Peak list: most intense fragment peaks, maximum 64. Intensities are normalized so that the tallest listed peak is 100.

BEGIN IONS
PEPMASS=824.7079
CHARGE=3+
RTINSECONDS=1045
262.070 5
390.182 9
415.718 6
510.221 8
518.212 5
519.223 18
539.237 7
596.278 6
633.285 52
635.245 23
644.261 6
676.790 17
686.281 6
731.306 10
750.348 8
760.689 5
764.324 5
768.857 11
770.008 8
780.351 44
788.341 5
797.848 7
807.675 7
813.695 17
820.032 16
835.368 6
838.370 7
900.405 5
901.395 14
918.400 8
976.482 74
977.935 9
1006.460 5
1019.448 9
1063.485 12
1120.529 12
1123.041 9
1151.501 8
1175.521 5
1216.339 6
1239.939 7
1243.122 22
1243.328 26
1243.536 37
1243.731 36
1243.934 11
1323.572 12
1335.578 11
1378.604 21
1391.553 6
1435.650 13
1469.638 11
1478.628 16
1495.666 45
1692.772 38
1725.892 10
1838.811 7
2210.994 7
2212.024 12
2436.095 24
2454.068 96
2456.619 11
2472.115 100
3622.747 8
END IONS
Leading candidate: no reliable match
Observed mass: 2471.102 Da

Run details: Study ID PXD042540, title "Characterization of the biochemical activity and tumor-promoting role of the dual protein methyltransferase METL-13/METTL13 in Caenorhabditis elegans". This sample is of Caenorhabditis elegans origin. Digestion enzyme: Glu-C.